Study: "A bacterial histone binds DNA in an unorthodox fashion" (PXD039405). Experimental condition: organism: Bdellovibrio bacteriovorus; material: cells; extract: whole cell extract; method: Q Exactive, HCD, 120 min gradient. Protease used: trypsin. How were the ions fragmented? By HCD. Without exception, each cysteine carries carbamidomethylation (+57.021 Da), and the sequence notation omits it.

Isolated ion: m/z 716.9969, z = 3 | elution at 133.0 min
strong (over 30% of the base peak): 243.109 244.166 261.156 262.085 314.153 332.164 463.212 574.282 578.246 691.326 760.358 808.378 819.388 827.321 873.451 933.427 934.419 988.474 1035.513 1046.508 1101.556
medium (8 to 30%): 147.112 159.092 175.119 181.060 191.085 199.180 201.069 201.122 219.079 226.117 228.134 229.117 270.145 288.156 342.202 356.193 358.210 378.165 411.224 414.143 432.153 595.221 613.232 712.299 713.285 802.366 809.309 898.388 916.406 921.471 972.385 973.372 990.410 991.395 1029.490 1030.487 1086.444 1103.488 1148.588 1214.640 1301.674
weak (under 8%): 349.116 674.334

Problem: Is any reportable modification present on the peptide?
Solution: Yes, it bears oxidation on M2.

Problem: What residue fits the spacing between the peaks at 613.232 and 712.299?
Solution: Between the peaks lies a gap of 99.067, matching valine (V), for which the residue mass is 99.068.

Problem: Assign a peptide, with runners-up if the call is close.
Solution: NM(ox)STYVDYIINQIDSDNK
Assignment confidence: very strong

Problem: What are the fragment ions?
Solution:
147.112: y1
261.156: y2
463.212: y4
578.246: y5
691.326: y6
819.388: y7
933.427: y8
1046.508: y9
262.085: b2
349.116: b3
613.232: b5
712.299: b6
827.321: b7
1103.488: b9
802.366: y7-NH3
916.406: y8-NH3
1029.490: y9-NH3
760.358: y13-NH3(2+)
432.153: b4-H2O
595.221: b5-H2O
809.309: b7-H2O
972.385: b8-H2O
973.372: b8-NH3
1086.444: b9-NH3
201.122: int(ID-CO)
228.134: int(IN)
229.117: int(ID)
243.109: int(NQ)
356.193: int(INQ)
378.165: int(YVD)
1030.487: y9-NH3 iso1